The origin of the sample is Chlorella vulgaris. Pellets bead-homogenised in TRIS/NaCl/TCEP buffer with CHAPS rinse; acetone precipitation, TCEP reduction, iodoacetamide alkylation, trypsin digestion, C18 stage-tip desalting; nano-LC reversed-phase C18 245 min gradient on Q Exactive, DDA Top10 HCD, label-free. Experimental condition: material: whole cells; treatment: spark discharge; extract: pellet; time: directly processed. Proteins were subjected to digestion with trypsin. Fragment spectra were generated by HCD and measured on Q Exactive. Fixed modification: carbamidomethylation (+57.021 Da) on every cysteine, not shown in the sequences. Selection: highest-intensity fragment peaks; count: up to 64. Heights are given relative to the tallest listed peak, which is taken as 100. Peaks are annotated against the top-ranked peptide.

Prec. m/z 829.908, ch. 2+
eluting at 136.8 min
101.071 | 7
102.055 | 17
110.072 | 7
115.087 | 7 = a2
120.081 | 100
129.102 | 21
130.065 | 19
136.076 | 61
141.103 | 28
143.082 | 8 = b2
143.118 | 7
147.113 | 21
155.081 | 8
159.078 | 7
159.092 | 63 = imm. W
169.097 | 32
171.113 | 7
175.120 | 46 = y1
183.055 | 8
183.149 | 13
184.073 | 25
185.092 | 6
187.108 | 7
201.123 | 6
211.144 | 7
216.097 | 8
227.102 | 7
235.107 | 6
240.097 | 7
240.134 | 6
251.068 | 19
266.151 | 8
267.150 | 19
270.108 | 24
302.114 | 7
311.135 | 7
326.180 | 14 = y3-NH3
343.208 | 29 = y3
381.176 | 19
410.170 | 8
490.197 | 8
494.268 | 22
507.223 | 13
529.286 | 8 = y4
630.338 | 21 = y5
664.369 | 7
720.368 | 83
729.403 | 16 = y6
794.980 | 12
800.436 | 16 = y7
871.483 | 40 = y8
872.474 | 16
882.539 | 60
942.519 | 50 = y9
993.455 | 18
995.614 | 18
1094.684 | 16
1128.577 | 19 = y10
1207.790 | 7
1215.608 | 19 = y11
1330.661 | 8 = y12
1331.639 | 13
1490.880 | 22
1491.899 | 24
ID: AAWDSWAAAVTWPAR, probability 0.99
PTMs: none
Calculated mass: 1657.8001 Da
Source protein: Plant Late Embryo Abundant (LEA) related (D9Q98_008219, A0A9D4TGC3)
Position in protein: 134-148
Neutral mass: 1657.801 Da